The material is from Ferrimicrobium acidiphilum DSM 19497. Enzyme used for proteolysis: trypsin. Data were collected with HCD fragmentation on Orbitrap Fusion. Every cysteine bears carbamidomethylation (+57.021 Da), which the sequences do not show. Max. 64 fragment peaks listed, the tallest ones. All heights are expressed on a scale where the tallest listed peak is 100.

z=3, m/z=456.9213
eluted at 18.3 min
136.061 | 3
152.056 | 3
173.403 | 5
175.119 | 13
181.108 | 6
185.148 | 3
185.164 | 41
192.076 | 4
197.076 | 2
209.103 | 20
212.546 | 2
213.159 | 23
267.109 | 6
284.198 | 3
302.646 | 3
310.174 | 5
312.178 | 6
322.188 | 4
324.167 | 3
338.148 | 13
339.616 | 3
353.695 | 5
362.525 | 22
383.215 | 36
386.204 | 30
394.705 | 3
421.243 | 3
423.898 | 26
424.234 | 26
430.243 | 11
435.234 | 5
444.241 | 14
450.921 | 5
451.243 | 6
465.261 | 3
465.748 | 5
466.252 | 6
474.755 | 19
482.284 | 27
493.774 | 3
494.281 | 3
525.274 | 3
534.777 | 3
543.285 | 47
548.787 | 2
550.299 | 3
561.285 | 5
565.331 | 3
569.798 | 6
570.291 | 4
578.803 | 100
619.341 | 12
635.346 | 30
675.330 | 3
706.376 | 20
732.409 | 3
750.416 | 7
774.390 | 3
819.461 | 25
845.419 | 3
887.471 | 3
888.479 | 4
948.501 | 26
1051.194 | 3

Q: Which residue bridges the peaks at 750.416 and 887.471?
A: Delta = 137.055; match: histidine (H) (residue mass 137.059).

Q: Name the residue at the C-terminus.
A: Arginine (R).

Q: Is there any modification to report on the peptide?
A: The answer is no.

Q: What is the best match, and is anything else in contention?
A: VLAHELSHVAHR [near certain]

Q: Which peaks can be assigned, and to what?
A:
y1+: 175.119
y2+: 312.178
y3+: 383.215
y4+: 482.284
y5+: 619.341
y5++: 310.174
y6+: 706.376
y6++: 353.695
y7+: 819.461
y8+: 948.501
y8++: 474.755
y9++: 543.285
y9+++: 362.525
y10++: 578.803
y10+++: 386.204
y11++: 635.346
y11+++: 423.898
b2+: 213.159
b3+: 284.198
b5+: 550.299
b7+: 750.416
b8+: 887.471
b8++: 444.241
b9++: 493.774
y4-NH3+: 465.261
y8-H2O++: 465.748
y10-H2O++: 569.798
y10-NH3++: 570.291
b7-H2O+: 732.409
b8-H2O++: 435.234
a2+: 185.164
precursor-H2O+++: 450.921
precursor-NH3+++: 451.243
AH-CO internal: 181.108
AH internal: 209.103
HE internal: 267.109
LAH internal: 322.188
SHV internal: 324.167
AHE internal: 338.148
y11+++ 13C: 424.234